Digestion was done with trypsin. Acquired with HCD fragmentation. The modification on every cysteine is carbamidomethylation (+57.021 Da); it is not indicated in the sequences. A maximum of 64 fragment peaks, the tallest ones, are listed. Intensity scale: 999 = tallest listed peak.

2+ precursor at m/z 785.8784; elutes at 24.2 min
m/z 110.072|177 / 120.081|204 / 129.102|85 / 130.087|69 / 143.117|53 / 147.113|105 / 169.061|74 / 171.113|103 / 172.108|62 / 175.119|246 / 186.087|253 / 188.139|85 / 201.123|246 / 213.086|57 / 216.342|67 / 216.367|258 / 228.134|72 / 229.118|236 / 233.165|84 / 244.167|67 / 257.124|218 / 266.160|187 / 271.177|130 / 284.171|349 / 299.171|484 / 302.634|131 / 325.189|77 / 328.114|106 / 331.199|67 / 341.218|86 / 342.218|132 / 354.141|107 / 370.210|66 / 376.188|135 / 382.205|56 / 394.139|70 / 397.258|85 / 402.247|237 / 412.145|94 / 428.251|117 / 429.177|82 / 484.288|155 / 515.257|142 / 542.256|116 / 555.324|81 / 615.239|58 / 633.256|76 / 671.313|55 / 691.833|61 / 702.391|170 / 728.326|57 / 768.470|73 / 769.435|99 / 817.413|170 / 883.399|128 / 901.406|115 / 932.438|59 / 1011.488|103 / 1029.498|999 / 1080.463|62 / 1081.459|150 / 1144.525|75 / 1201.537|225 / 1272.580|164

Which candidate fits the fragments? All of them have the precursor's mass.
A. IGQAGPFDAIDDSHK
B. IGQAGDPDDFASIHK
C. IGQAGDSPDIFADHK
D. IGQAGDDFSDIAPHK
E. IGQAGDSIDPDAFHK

B - IGQAGDPDDFASIHK. Matched ions (b and y): 8 for A, 17 for B, 11 for C, 11 for D and 11 for E.

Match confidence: 99%
Explained peaks:
1029.498,y9
299.171,b3
284.171,y2
186.087,internal GQ
201.123,internal SI
1201.537,y11
257.124,internal GQA
120.081,Imm-F
266.160,y2-H2O
110.072,Imm-H
702.391,y6
817.413,y7
1272.580,y12
484.288,y4
515.257,y9²⁺
271.177,a3
542.256,b6
328.114,internal DPD
147.113,y1
171.113,b2
1011.488,y9-H2O
129.102,y1-H2O
397.258,y3
555.324,y5
1144.525,y10
130.087,y1-NH3
370.210,b4
932.438,y8
213.086,internal DP
143.117,a2